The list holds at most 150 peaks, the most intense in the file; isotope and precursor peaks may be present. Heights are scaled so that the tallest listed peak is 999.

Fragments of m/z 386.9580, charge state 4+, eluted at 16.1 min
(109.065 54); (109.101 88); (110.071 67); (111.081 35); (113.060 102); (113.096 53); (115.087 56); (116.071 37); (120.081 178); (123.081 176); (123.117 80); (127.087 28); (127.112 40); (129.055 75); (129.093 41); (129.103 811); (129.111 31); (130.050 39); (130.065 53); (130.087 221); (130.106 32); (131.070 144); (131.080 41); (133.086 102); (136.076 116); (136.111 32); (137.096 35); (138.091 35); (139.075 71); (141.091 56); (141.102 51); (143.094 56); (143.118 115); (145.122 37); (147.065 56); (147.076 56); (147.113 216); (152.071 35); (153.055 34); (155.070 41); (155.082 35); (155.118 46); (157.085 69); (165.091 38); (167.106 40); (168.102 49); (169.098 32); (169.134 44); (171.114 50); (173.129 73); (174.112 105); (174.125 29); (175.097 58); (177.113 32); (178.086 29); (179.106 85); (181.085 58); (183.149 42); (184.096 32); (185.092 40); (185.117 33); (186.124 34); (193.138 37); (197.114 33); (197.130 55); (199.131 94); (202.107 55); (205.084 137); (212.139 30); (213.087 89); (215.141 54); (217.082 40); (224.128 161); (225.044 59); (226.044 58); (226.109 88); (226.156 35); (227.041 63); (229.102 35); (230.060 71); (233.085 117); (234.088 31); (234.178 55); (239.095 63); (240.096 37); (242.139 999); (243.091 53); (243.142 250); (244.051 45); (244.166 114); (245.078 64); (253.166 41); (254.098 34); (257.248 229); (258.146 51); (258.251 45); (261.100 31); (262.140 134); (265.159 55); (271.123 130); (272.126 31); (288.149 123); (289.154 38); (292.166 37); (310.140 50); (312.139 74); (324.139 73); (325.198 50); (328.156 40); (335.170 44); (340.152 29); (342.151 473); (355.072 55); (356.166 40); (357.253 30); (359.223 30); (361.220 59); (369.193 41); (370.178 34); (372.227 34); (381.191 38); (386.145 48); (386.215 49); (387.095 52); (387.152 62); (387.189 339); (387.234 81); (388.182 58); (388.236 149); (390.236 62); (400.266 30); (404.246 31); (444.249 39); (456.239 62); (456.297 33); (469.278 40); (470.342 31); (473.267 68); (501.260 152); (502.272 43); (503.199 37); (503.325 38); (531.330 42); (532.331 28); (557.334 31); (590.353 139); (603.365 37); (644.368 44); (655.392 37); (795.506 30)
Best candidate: MRVNPDELSLKDK
Confidence in the match: strong, 90%
Modifications: none
Chemical formula: C65H113N19O22S
Monoisotopic mass: 1543.8028 Da
Mass error: +0.0 ppm
Explained intensity: 19%
Cleavages seen: 7 of 12
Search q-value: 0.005
Protein match: Small ribosomal subunit protein uS5 (rpsE, A0A0K2G9K2)
Residues: 1-13
Measured neutral mass: 1543.803 Da
Residues whose order the peaks leave open: M1-R2, V3-N4, P5-L8
Ion assignments: y1-18 at 129.103 | y1-17 at 130.087 | y1 at 147.113 | y2 at 262.140 | b2-17 at 271.123 | b2-17 iso1 at 272.126 | b2 at 288.149 | b2 iso1 at 289.154 | a3 at 359.223 | y3-18 at 372.227 | y3 at 390.236 | a4 at 473.267 | b4 at 501.260 | y4 at 503.325 | y5 at 590.353

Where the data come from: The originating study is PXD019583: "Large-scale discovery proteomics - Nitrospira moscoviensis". The sample was taken from Nitrospira moscoviensis. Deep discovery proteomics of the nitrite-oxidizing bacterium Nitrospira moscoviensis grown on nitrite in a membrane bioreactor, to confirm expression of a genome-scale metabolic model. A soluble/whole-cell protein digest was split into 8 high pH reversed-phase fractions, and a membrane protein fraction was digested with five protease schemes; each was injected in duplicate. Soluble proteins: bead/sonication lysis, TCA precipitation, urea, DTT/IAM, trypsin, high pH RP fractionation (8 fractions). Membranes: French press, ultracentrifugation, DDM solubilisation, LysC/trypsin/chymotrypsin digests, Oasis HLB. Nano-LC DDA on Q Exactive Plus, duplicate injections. The sample: strain: M-1; genome: NZ_CP011801.1; material: cells; medium: NOB mineral salts medium with nitrite; setting: membrane bioreactor, steady state; extract: membrane protein fraction (DDM solubilised). The proteins were cleaved with trypsin.